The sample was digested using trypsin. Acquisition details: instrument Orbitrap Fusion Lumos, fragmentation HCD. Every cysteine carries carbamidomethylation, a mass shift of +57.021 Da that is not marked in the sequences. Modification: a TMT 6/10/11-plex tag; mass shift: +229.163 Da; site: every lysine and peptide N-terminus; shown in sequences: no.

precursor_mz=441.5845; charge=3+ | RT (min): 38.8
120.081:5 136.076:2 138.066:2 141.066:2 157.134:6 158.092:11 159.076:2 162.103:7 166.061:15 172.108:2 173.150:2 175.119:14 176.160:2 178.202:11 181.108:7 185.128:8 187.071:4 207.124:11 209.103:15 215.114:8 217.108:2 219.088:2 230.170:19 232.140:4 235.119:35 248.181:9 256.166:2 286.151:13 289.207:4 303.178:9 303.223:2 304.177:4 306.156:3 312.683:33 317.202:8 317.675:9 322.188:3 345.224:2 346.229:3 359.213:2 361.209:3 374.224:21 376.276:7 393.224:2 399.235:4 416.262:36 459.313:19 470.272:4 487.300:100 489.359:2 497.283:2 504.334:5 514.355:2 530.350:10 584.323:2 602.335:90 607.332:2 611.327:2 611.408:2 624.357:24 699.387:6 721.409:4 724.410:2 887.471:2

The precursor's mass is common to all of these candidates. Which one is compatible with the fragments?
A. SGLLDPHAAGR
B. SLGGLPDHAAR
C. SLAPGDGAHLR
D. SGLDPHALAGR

(D)
How many b and y ions match? 6 for A, 3 for B, 2 for C and 12 for D.

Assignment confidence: secure
Ions assigned: 602.335 (b4), 416.262 (y4), 235.119 (internal PH), 312.683 (y6(2+)), 624.357 (y6), 374.224 (b2), 230.170 (tag ion), 459.313 (a3), 209.103 (internal HA), 175.119 (y1), 286.151 (y3-NH3), 207.124 (internal PH-CO), 158.092 (y1-NH3), 303.178 (y3), 215.114 (y2-NH3), 317.202 (b1), 185.128 (internal AL), 181.108 (internal HA-CO), 699.387 (b5), 157.134 (internal AL-CO), 721.409 (y7), 232.140 (y2), 399.235 (y4-NH3), 289.207 (a1), 470.272 (y5-NH3), 306.156 (internal PHA), 346.229 (a2), 361.209 (y7(2+)), 322.188 (internal HAL), 607.332 (y6-NH3), 256.166 (internal ALA), 584.323 (b4-H2O), 393.224 (internal HALA)